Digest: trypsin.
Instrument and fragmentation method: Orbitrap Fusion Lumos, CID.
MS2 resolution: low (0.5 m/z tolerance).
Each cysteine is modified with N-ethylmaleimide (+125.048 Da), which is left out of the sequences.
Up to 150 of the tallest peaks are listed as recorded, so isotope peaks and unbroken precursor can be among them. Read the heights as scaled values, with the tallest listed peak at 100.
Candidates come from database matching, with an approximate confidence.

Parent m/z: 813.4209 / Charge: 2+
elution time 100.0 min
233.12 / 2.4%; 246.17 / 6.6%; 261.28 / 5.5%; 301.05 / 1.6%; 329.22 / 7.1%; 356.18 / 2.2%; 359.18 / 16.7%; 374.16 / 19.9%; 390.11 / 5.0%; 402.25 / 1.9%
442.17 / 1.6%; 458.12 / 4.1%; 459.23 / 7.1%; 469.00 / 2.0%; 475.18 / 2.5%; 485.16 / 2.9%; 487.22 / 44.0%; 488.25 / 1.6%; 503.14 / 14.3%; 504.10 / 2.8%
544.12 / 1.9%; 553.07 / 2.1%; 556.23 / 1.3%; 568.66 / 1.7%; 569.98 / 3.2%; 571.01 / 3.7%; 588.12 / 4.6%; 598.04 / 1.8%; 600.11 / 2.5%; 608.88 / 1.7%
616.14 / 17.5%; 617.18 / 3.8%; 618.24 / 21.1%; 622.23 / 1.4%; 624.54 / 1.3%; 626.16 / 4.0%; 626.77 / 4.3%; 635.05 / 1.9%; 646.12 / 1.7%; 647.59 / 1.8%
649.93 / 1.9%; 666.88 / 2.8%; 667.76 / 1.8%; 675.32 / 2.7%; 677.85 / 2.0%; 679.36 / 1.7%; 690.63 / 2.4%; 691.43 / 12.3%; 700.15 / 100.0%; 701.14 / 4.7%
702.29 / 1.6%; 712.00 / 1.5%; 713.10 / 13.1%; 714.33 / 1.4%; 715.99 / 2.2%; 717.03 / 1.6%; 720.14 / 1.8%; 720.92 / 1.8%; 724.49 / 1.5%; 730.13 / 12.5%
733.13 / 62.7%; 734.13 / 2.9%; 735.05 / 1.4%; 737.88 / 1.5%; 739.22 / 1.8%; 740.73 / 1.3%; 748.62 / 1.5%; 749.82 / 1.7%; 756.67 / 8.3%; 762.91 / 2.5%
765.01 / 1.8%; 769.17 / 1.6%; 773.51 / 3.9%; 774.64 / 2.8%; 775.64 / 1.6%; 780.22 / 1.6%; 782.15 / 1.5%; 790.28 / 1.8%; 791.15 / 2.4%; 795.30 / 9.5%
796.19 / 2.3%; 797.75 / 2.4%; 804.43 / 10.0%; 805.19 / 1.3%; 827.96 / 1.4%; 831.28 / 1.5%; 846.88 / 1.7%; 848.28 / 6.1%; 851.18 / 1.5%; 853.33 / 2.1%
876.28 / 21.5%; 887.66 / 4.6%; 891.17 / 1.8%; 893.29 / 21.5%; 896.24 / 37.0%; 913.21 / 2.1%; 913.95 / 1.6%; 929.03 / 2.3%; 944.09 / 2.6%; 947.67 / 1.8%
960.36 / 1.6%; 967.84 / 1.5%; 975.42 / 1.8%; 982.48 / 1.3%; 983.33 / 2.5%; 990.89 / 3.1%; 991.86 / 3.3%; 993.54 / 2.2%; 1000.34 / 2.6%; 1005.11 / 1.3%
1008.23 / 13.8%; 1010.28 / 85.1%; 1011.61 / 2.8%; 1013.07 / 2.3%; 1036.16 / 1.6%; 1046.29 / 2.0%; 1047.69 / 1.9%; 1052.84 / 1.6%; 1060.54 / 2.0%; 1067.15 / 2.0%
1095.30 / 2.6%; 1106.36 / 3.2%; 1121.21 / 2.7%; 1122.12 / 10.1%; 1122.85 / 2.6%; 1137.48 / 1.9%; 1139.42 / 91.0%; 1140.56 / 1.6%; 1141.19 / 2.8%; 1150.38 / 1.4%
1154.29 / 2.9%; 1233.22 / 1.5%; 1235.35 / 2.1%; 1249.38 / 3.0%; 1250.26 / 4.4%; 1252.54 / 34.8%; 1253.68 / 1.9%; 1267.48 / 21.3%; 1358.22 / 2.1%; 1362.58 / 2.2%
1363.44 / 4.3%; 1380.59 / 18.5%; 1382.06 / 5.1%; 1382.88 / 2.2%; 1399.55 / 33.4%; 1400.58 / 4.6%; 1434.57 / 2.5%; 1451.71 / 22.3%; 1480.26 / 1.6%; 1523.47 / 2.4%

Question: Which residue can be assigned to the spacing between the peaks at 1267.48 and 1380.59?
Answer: Gap 113.11: leucine or isoleucine (L/I), residue mass 113.08.

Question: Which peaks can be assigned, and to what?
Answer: y2 +AR (246.17), y3 +L (359.18), y5 +MQ (618.24), y6 +D (733.13), y7 +Y (896.24), y8 +N (1010.28), y9 +E (1139.42), y10 +L (1252.54), y10 2+ (626.77), y11 +F (1399.55), y11 2+ (700.15), y12 2+ +I (756.67), b3 +IIF (374.16), b5 +LE (616.14), b7 +NY (893.29), b10 +DMQ (1267.48), b11 +L (1380.59), b12 +A (1451.71), y11-H2O 2+ (691.43), b3-H2O (356.18), b7-NH3 (876.28), b11-H2O (1362.58), b12-NH3 (1434.57), a4 (459.23), y4 or b4 (487.22), precursor-H2O 2+ (804.43), b5 isotope (617.18), y6 isotope (734.13), y9 isotope (1140.56), y10 isotope (1253.68), y11 isotope (1400.58)

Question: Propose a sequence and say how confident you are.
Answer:
* IIFLENYDMQLAR	very strong, 99%

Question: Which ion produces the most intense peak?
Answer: That peak, m/z 700.15, is y11 2+: the last 11 residues (FLENYDMQLAR), charge 2+.

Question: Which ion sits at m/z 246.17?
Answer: Peak at m/z 246.17, assigned y2: the last 2 residues (AR), charge 1+.

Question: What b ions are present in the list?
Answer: b3, b5, b7, b10, b11 and b12.

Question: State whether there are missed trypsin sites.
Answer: No, none.